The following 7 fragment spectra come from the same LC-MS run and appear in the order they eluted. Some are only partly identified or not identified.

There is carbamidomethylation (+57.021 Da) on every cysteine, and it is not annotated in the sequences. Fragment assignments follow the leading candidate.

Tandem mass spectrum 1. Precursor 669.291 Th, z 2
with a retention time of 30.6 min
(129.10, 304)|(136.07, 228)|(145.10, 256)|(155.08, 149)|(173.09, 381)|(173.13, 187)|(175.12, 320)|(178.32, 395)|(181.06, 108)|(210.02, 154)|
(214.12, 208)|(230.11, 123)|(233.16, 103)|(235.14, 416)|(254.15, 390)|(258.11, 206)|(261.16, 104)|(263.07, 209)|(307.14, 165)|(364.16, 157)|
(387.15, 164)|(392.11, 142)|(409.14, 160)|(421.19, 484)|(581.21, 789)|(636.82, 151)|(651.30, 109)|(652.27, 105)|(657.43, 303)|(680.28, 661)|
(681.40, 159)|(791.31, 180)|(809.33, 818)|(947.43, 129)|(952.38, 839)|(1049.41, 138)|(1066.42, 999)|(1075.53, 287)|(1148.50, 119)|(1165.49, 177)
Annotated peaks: {"307.14": "y2", "364.16": "y3", "421.19": "y4", "581.21": "y5", "680.28": "y6", "809.33": "y7", "952.38": "y8", "1066.42": "y9", "1165.49": "y10", "173.09": "b2", "129.10": "y1-H2O", "791.31": "y7-H2O", "1049.41": "y9-NH3", "155.08": "b2-H2O", "254.15": "b3-H2O", "145.10": "a2", "214.12": "int(VN)", "230.11": "int(NE[Methyl]-CO)", "258.11": "int(NE[Methyl])", "387.15": "int(NE[Methyl]E)"}
Proposed sequence: ATVNE[Methyl]EVCGGCK (probable)
Mods: methylation on E5
Explained intensity: 66%
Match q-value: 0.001

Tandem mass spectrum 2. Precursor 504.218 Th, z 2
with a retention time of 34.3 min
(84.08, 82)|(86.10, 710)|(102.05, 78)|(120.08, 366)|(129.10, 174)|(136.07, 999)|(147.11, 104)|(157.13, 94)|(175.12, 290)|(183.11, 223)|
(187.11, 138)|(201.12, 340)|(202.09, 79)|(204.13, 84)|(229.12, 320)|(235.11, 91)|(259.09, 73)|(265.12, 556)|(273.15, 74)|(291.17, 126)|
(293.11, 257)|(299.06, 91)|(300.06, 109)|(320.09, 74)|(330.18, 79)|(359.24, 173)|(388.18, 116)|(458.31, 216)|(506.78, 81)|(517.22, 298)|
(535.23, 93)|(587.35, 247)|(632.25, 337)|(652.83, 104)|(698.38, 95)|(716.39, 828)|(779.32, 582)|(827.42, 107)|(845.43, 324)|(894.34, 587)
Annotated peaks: {"147.11": "y1", "204.13": "y2", "291.17": "y3", "535.23": "y5", "632.25": "y6", "779.32": "y7", "894.34": "y8", "229.12": "b2", "129.10": "y1-H2O", "187.11": "y2-NH3", "273.15": "y3-H2O", "388.18": "y4-H2O", "517.22": "y5-H2O", "201.12": "a2", "84.08": "imm. K-NH3", "86.10": "imm. L/I", "102.05": "imm. E", "120.08": "imm. F"}
Proposed sequence: LDFD[Dehydrated]EDSGK (uncertain); or LDFDED[Dehydrated]SGK (uncertain); or LDFDE[Dehydrated]DSGK (outside chance)
The site of the modification is ambiguous.

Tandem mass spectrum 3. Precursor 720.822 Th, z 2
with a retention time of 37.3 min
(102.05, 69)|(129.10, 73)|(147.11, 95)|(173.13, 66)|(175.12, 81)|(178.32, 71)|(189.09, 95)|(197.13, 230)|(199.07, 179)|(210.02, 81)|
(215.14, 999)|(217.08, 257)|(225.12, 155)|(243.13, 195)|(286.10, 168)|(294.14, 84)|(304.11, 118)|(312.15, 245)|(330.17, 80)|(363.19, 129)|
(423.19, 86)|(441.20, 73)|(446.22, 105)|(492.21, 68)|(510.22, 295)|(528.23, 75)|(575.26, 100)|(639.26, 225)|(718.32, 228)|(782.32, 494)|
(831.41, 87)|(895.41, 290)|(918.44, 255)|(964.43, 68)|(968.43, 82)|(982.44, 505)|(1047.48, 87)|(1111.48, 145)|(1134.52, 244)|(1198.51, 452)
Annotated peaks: {"147.11": "y1", "363.19": "y3", "510.22": "y4", "639.26": "y5", "782.32": "y6", "895.41": "y7", "982.44": "y8", "1111.48": "y9", "1198.51": "y10", "243.13": "b2", "330.17": "b3", "129.10": "y1-H2O", "446.22": "y4-CH4SO", "492.21": "y4-H2O", "575.26": "y5-CH4SO", "718.32": "y6-CH4SO", "831.41": "y7-CH4SO", "918.44": "y8-CH4SO", "964.43": "y8-H2O", "1047.48": "y9-CH4SO", "1134.52": "y10-CH4SO", "225.12": "b2-H2O", "312.15": "b3-H2O", "441.20": "b4-H2O", "528.23": "b5-H2O", "102.05": "a1", "215.14": "a2", "189.09": "int(SE-CO)", "199.07": "int(SE-H2O)", "217.08": "int(SE)", "286.10": "int(SES-H2O)", "304.11": "int(SES)"}
Proposed sequence: ELSESIE[Methyl]EM[Oxidation]SEK (probable)
Mods: methylation on E7 and oxidation on M9
Explained intensity: 89%
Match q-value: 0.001

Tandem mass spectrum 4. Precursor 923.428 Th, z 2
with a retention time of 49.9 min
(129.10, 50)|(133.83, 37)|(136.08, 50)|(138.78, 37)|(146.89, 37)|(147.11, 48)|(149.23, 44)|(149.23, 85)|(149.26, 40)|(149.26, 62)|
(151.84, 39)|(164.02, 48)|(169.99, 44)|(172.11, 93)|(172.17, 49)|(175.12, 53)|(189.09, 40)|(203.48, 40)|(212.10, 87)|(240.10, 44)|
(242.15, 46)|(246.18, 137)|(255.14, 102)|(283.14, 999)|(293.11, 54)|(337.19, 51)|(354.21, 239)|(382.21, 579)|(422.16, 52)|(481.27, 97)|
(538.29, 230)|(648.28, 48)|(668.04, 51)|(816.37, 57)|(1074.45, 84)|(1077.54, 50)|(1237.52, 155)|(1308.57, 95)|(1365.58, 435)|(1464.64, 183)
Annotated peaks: {"147.11": "y1", "246.18": "y2", "816.37": "y6", "1074.45": "y8", "1237.52": "y9", "1365.58": "y11", "1464.64": "y12", "283.14": "b3", "382.21": "b4", "481.27": "b5", "538.29": "b6", "1308.57": "b12", "129.10": "y1-H2O", "255.14": "a3", "354.21": "a4", "293.11": "int(YE)", "136.08": "imm. Y"}
Proposed sequence: [Delta:H(2)C(2)]-AGQVVGAYEEYDYEVK (probable)
Mods: an acetaldehyde adduct on the N-terminus
Explained intensity: 75%
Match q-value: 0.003

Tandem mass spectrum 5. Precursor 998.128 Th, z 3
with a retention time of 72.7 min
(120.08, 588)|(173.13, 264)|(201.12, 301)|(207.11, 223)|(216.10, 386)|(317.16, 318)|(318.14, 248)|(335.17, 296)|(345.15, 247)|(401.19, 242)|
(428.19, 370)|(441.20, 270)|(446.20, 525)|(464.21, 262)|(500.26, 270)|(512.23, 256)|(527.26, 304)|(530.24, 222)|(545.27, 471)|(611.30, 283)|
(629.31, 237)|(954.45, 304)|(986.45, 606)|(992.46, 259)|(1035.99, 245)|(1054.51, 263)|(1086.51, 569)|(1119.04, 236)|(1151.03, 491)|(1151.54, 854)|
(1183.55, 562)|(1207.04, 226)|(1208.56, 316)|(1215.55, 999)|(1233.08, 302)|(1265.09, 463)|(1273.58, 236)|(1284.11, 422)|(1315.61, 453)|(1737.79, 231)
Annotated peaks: no ion series assigned
Proposed sequence: unidentified

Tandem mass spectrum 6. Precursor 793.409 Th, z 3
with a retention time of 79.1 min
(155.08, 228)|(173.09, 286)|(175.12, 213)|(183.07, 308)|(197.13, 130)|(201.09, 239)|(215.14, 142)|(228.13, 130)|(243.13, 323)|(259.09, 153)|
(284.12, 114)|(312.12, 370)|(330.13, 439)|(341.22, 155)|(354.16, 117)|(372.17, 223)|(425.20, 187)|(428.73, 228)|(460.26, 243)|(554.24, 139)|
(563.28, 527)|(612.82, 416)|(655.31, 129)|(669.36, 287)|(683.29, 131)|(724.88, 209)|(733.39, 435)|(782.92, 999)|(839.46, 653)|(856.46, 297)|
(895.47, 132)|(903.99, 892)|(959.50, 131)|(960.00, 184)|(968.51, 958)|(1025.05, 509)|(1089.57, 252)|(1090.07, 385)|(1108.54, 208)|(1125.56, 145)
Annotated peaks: {"175.12": "y1", "460.26": "y3", "856.46": "y7", "428.73": "y7++", "1125.56": "y10", "563.28": "y10++", "612.82": "y11++", "669.36": "y12++", "733.39": "y13++", "782.92": "y14++", "839.46": "y15++", "903.99": "y16++", "968.51": "y17++", "1025.05": "y18++", "1089.57": "y19++", "201.09": "b2", "330.13": "b3", "655.31": "y5-NH3", "1108.54": "y10-NH3", "724.88": "y13-NH3++", "895.47": "y16-NH3++", "959.50": "y17-H2O++", "960.00": "y17-NH3++", "183.07": "b2-H2O", "312.12": "b3-H2O", "425.20": "b4-H2O", "554.24": "b5-H2O", "683.29": "b6-H2O", "173.09": "a2", "155.08": "int(GP)", "215.14": "int(EL-CO)", "228.13": "int(VQ)", "243.13": "int(EL)", "259.09": "int(Q[Deamidated]E)", "284.12": "int(PDA)", "341.22": "int(IVQ)", "354.16": "int(ELQ[Deamidated]-H2O)", "372.17": "int(ELQ[Deamidated])", "1090.07": "y19++ M+1"}
Proposed sequence: EAELQ[Deamidated]EIVQLVGPDALPDRER (secure)
Mods: deamidation on Q5
Explained intensity: 99%
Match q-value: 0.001

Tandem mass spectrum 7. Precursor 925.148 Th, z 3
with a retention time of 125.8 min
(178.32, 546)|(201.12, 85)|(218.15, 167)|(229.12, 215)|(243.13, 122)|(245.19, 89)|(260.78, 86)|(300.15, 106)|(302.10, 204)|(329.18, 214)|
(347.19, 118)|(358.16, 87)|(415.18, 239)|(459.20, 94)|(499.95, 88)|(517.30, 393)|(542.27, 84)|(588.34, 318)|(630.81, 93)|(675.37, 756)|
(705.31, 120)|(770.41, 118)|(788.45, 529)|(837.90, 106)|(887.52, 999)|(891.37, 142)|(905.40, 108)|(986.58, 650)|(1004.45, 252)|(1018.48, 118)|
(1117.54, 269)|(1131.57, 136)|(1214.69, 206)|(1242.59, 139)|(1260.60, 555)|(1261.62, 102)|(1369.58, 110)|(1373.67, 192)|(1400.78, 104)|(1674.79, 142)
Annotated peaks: no ion series assigned
Proposed sequence: unknown

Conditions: Sample source (organism): Methanococcus maripaludis. Strep-tagged bait proteins purified on Strep-Tactin resin; bait-containing fractions combined and processed (some as gel bands); LC-MS/MS on Orbitrap Fusion Lumos. Sample conditions: material: Strep-Tactin affinity-purified protein complexes. The proteins underwent trypsin digestion. Acquisition instrument: Orbitrap Fusion Lumos.